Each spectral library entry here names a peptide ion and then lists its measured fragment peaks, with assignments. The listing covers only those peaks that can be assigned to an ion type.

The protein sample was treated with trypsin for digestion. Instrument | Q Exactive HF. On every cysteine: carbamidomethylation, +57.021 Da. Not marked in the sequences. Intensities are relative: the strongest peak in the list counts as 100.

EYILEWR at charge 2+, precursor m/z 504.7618
84.045	2	imm E-H2O
86.097	100	imm L/I
102.055	4	a1
136.076	14	imm Y
158.092	4	y1-NH3
159.091	3	imm W
175.119	14	y1
199.180	5	int IL-CO
215.139	1	int LE-CO
227.175	2	int IL
243.134	2	int LE
265.118	34	a2
275.102	6	b2-H2O
293.113	12	b2
302.166	2	y4^2+
344.172	6	y2-NH3
361.198	36	y2
388.187	6	b3-H2O
472.229	3	y3-H2O
490.240	26	y3
585.315	1	y4-H2O
586.296	1	y4-NH3
603.325	47	y4
716.408	23	y5
879.469	2	y6
How sure: 99%